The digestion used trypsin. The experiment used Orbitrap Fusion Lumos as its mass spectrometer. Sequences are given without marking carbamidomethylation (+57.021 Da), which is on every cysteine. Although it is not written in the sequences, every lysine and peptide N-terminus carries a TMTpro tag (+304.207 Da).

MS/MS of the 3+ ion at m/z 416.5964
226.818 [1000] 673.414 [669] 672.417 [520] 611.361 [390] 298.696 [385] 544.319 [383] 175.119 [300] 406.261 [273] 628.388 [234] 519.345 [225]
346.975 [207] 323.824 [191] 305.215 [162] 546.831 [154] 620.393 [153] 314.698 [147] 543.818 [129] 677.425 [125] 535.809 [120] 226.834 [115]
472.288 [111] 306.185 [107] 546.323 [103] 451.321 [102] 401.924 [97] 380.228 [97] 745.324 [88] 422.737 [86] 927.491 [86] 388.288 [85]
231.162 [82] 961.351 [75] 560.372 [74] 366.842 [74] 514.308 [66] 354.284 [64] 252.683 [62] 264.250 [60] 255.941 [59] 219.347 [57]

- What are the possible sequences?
  TLTPSLRR 0.95

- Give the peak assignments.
  175.119 is y1 | 305.215 is whole tag | 306.185 is y5-NH3^2+ | 314.698 is y5^2+ | 406.261 is b1 | 514.308 is y4-NH3 | 519.345 is b2 | 611.361 is y5-NH3 | 620.393 is b3 | 628.388 is y5

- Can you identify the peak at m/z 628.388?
  Peak at m/z 628.388, assigned y5: the last 5 residues (PSLRR), charge 1+.